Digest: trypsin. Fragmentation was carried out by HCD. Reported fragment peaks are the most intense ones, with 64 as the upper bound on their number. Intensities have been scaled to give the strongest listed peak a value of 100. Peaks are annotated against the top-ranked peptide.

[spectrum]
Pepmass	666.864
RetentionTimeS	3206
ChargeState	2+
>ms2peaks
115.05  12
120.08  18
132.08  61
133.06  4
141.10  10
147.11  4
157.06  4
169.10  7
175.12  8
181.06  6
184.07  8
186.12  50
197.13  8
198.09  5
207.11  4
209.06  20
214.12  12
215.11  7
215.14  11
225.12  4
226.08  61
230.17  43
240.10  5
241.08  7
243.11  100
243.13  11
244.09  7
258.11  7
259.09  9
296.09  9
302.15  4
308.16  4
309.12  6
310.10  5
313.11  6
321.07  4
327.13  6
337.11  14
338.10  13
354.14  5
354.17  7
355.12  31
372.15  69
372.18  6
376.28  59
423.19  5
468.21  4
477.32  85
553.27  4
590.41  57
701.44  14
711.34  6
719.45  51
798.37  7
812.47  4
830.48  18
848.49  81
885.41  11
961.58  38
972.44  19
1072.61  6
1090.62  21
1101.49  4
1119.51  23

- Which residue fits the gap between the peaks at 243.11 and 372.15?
  A gap of 129.04 fits glutamate (E), residue mass 129.04.

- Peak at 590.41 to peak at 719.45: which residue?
  The observed gap, 129.04, agrees with the residue mass of glutamate (E), 129.04.

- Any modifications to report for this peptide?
  Yes, this peptide has a TMT 6/10/11-plex tag on K9.

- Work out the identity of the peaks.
  376.28	y1
477.32	y2
590.41	y3
719.45	y4
848.49	y5
961.58	y6
1090.62	y7
243.11	b2
372.15	b3
701.44	y4-18
830.48	y5-18
1072.61	y7-18
226.08	b2-17
354.14	b3-18
355.12	b3-17
468.21	b4-17
215.11	a2
197.13	LT-18 internal
215.14	LT internal
225.12	EI-18 internal
240.10	QE-18 internal
241.08	EE-18 internal
243.13	EI internal
258.11	QE internal
259.09	EE internal
354.17	EIE-18 internal
372.18	EIE internal
230.17	intact tag

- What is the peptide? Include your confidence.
  1. NQEIEELTK(+229.16), 0.99

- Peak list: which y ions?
  y1, y2, y3, y4, y5, y6 and y7.

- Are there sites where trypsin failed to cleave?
  No, none.

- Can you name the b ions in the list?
  b2 and b3.

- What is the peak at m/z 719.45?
  Ion: y4. m/z: 719.45. Corresponds to the last 4 residues (ELTK), charge 1+.